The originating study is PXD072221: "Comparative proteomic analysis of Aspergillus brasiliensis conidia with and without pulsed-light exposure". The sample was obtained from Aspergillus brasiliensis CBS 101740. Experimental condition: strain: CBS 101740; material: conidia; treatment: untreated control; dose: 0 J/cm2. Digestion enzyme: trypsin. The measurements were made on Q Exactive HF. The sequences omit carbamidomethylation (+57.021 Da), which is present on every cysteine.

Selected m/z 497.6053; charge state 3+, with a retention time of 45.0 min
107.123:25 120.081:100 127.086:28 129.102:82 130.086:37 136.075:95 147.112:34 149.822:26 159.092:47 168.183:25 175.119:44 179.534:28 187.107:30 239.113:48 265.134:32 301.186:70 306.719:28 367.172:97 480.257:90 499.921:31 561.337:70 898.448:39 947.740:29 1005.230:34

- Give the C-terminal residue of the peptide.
  Residue: lysine (K).

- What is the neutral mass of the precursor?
  In daltons, 1489.794, from (m/z − 1.00728) × 3.

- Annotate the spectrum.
  F immonium 120.081; y1-H2O 129.102; y1-NH3 130.086; Y immonium 136.075; y1 147.112; b2 239.113; y3 301.186; b3 367.172; b4 480.257; y5 561.337

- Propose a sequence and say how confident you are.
  THQIISSYFIGPK
P(correct): 99%
Other possibilities: none in contention

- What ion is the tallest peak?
  Assignment for m/z 120.081: F immonium, i.e. the immonium ion of phenylalanine.